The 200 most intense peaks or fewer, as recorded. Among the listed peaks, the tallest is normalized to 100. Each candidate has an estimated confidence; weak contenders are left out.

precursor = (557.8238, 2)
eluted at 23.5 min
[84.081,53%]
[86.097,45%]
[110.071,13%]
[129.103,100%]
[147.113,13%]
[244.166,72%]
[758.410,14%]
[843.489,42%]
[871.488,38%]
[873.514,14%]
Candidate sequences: {"RVC(+57.02)VVSGIPK": "probable"}
Theoretical neutral mass: 1113.6328 Da
Explained intensity: 93%
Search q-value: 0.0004
Order not shown by the fragments: R1-G7
Explained peaks: K-NH3 immonium at 84.08; L/I immonium at 86.10; y1-H2O+ at 129.10; y1+ at 147.11; y2+ at 244.17; b7+ at 758.41; a8+ at 843.49; b8+ at 871.49

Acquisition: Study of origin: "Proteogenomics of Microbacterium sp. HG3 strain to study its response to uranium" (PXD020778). Species: Microbacterium sp. The sample: strain: HG3. Proteins were cut into peptides with trypsin. The peptides were measured on Q Exactive HF.